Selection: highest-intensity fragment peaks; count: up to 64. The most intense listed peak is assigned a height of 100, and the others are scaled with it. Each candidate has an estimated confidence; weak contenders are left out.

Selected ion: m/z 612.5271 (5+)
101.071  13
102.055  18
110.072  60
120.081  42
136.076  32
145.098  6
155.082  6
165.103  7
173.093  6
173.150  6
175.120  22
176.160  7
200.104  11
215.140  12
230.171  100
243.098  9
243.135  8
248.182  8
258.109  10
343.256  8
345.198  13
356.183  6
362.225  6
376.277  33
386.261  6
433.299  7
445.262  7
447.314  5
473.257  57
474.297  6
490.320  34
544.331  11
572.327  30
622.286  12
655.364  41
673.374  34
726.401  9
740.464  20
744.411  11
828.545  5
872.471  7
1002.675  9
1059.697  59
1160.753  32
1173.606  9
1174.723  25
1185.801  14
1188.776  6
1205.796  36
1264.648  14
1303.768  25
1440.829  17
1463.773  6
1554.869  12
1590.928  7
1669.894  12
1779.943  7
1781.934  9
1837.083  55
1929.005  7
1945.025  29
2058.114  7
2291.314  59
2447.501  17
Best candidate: (tmt)-DQVTAQEIFQDNHEDGPTAK(tmt)K(tmt) (near certain, 99%)
Calculated monoisotopic mass: 3057.5976 Da
Precursor mass error: +0.5 ppm
Share of listed intensity explained: 61%
Bonds covered: 16 of 20
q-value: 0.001
From protein: X-ray repair cross-complementing protein 5 (XRCC5, P13010)
Taxon: Homo sapiens
Observed mass: 3057.599 Da
Stretches of unproven order: F9-Q10, P17-K20
Annotation:
mz,ion
230.171,tag ion
110.072,immonium H
1059.697,y6
473.257,b2
120.081,immonium F
655.364,b4-H2O
673.374,b4
376.277,y1
572.327,b3
1945.025,y13
1303.768,y8
1174.723,y7
102.055,immonium E
1440.829,y9
345.198,b1
101.071,immonium Q
1554.869,y10
1669.894,y11
215.140,EI-CO internal
744.411,b5
544.331,a3
200.104,AQ internal
258.109,QE internal
1002.675,y5
726.401,b5-H2O
243.135,EI internal
445.262,a2
2058.114,y14
1779.943,y12-H2O
872.471,b6
173.093,TA internal
145.098,TA-CO internal
155.082,GP internal

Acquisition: In terms of species, the sample is from Homo sapiens. Cleavage enzyme: trypsin. The data come from Q Exactive HF-X. The peak lists were processed by MaxQuant, which moves fragments of known charge to their 1+ m/z.